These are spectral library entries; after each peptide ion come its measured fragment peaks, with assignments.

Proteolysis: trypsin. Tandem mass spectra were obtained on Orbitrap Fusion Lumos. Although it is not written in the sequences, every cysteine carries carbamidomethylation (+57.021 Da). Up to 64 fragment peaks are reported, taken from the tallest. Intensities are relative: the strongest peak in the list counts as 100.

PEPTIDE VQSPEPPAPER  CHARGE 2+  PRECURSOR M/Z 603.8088
102.054: 2 = imm E
110.071: 2
117.102: 9
120.080: 8
129.102: 13
130.086: 3
147.113: 11
157.097: 2 = int SP-CO
175.119: 3 = y(1)
185.092: 3 = int SP
194.080: 2
199.072: 2
199.107: 3 = int PE-CO
211.107: 9 = b(2)-NH3
213.050: 2
216.097: 4 = int QS
219.149: 12
227.102: 6 = int PE
227.177: 2
228.134: 23 = b(2)
229.116: 2
230.077: 33
234.145: 2
242.186: 2
247.143: 4
249.170: 2
260.196: 29
262.140: 4
296.125: 3 = int SPE-H2O
298.139: 4 = b(3)-NH3
314.135: 4 = int SPE
315.165: 18 = b(3)
326.240: 2
342.130: 2
343.160: 32
343.204: 2
344.163: 44
374.285: 4
401.213: 4 = y(3)
412.227: 2
454.226: 3
457.246: 4
472.242: 5
488.236: 15
488.324: 9
492.241: 3 = int PEPPA
569.300: 10 = y(5)
586.325: 8
649.335: 2 = y(6)-NH3
666.356: 100 = y(6)
731.340: 3
795.396: 6 = y(7)
805.388: 2
818.474: 4
830.434: 2
831.421: 3
892.448: 41 = y(8)
946.524: 4
947.529: 5
959.456: 8
966.540: 2
979.480: 53 = y(9)
1077.577: 6
1090.504: 2 = y(10)-NH3
Reliability: almost certain, 99%

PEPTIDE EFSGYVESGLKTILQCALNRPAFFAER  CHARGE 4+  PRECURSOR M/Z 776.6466
102.055: 4 = a(1)
110.071: 4
120.081: 17 = imm F
129.102: 20
136.065: 3
136.075: 27 = imm Y
175.119: 10 = y(1)
186.091: 3
193.097: 4
201.123: 3 = int VE-CO
229.117: 3 = int VE
231.112: 19
249.123: 30 = a(2)
259.108: 8 = b(2)-H2O
263.138: 3 = int YV
277.118: 6 = b(2)
308.122: 13 = int SGY
328.128: 13
346.140: 6 = b(3)-H2O
357.155: 3
385.150: 13
403.160: 10 = b(4)-H2O
538.225: 9
554.288: 2 = y(9)^2
566.226: 6 = b(5)-H2O
616.337: 2
654.391: 9
759.406: 3
781.889: 4 = y(13)-NH3^2
829.430: 3
837.425: 8 = y(7)
840.788: 23 = y(22)^3
868.438: 3
885.450: 2
895.807: 5
914.148: 5 = y(24)^3
914.491: 10
919.509: 3
937.490: 3
937.810: 2
1010.023: 4
1010.566: 3
1074.592: 4 = y(18)^2
1075.577: 2
1146.628: 13 = y(20)^2
1203.629: 2 = y(10)-NH3
1280.626: 3 = b(12)-H2O
1291.700: 9 = y(11)
1451.723: 27 = y(12)
1579.777: 38 = y(13)
1692.862: 61 = y(14)
1805.938: 41 = y(15)
1889.961: 8 = y(16)-NH3
1906.990: 100 = y(16)
2035.089: 67 = y(17)
2205.194: 38 = y(19)
2292.217: 42 = y(20)
2403.259: 29 = y(21)-H2O
2421.266: 96 = y(21)
2502.322: 6 = y(22)-H2O
2520.330: 57 = y(22)
2682.413: 10
2741.418: 17
2827.447: 74 = y(25)
Reliability: almost certain, 99%

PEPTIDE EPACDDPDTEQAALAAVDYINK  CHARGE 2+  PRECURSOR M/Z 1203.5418
129.102: 20 = y(1)-H2O
133.043: 30 = imm C(cam)
147.112: 15 = y(1)
169.097: 13 = int PA
199.107: 20 = a(2)
209.091: 21 = b(2)-H2O
213.087: 20 = int DP
232.075: 21 = int AC
244.128: 19 = y(2)-NH3
252.134: 44
261.155: 100 = y(2)
268.164: 14
275.081: 13
276.064: 23 = int CD
279.097: 13 = int DY
280.127: 15 = b(3)-H2O
286.141: 17 = int AVD
297.153: 28
314.134: 19 = int PDT
347.102: 23 = int ACD
357.176: 14 = int AAVD
373.079: 17
374.238: 32 = y(3)
391.092: 78 = int CDD
404.122: 28
412.163: 29
425.167: 17
440.157: 26 = b(4)-H2O
443.181: 25
449.203: 13 = int AVDY
462.128: 46 = int ACDD
464.179: 16
520.241: 18
537.303: 62 = y(4)
555.188: 35 = b(5)-H2O
559.177: 37 = int PACDD
571.239: 33 = int PDTEQ
633.324: 12
642.276: 36 = int PDTEQA
652.329: 92 = y(5)
670.213: 49 = b(6)-H2O
671.290: 25
713.310: 22
751.398: 46 = y(6)
757.307: 17
800.420: 20
822.435: 78 = y(7)
826.399: 16
857.361: 19
893.474: 77 = y(8)
897.428: 17
968.466: 14
983.339: 29 = b(9)-H2O
1006.554: 61 = y(9)
1062.583: 14
1077.594: 47 = y(10)
1130.384: 13 = b(10)
1148.620: 39 = y(11)
1276.694: 16 = y(12)
1311.487: 18 = b(12)-H2O
1329.493: 56 = b(12)
1400.525: 35 = b(13)
1405.725: 14 = y(13)
1718.858: 23 = y(16)
Reliability: almost certain, 99%